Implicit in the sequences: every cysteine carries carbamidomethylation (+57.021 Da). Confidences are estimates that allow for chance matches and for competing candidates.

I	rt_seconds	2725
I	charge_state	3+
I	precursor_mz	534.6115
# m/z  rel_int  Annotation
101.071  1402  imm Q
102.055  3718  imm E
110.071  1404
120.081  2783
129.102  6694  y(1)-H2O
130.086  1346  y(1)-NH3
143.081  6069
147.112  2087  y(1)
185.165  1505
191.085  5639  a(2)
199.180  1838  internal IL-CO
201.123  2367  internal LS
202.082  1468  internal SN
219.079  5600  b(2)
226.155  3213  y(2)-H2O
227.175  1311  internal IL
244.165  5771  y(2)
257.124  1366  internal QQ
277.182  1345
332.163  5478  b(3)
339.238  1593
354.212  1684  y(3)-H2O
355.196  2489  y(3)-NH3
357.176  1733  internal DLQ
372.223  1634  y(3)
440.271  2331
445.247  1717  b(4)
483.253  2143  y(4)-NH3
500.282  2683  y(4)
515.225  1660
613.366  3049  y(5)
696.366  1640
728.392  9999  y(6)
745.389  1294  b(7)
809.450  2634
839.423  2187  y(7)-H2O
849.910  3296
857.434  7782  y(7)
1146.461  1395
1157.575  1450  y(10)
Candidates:
#1 SMILSNVEDLQQPK [99%]
Modifications: none
Chemical formula: C68H116N18O24S
Theoretical neutral mass: 1600.8131 Da
Error: -0.2 ppm
Share of listed intensity explained: 76%
Organism: Homo sapiens

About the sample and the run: Sample organism: Homo sapiens. Conditions of this sample: material: right atrium biopsy; clinical group: mitral valve regurgitation; fraction: 11. The protein sample was treated with trypsin for digestion. For these measurements the instrument was Q Exactive and fragmentation was done by HCD.